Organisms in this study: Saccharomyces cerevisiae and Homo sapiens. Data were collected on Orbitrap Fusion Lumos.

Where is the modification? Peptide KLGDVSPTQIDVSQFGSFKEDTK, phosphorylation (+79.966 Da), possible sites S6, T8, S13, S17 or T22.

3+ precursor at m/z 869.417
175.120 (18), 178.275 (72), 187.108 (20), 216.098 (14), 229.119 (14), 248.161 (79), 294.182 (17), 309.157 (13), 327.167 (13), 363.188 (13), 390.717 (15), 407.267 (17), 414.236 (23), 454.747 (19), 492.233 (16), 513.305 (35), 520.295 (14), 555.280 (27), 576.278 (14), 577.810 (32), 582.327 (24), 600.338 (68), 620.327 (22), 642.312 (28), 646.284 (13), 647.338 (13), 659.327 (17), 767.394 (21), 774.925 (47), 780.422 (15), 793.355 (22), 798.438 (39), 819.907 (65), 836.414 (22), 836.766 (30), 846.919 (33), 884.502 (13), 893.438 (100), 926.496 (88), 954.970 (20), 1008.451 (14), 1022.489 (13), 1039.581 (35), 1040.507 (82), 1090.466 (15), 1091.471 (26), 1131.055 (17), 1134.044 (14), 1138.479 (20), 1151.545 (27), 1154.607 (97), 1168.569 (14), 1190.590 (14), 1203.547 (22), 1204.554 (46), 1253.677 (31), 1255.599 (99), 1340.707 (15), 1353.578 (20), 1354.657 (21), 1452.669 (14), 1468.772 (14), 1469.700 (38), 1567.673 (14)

Take y9 at 1138.479, b13 at 1340.707 and b14 at 1468.772: this evidence fits S17 and not S13. A fit to y2 at 248.161, y5 at 620.327 and y6 at 767.394 is obtained with S17 and not with T22. On the basis of b8 at 798.438, b9 at 926.496 and b11 at 1154.607, the site that fits is S17, not T8. The modification is assigned to S17: KLGDVSPTQIDVSQFGS(ph)FKEDTK.

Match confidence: 99%
Annotation: 893.438 = y8-H3PO4, 1255.599 = y11-H3PO4, 1154.607 = b11, 926.496 = b9, 1040.507 = y9-H3PO4, 248.161 = y2, 600.338 = b6, 798.438 = b8, 1469.700 = y13-H3PO4, 513.305 = b5, 1039.581 = b10, 577.810 = b11 2+, 1253.677 = b12, 836.766 = prec-H3PO4 3+, 555.280 = PTQID internal, 582.327 = b6-H2O, 414.236 = b4, 620.327 = y5, 836.414 = y7-H3PO4, 1354.657 = y12-H3PO4, 767.394 = y6, 1138.479 = y9, 187.108 = VS internal, 954.970 = y17-H3PO4 2+, 1353.578 = y11, 454.747 = b9-H2O 2+, 1131.055 = b21-H3PO4 2+, 492.233 = y4, 1340.707 = b13, 780.422 = b8-H2O, 390.717 = b8-H2O 2+, 1168.569 = y10-H3PO4, 1134.044 = y21-H3PO4 2+, 1468.772 = b14, 1190.590 = y22-H3PO4 2+, 216.098 = SQ internal, 1567.673 = y13, 520.295 = b10 2+, 229.119 = ID internal, 327.167 = PTQ internal, 309.157 = PTQ-H2O internal, 363.188 = y3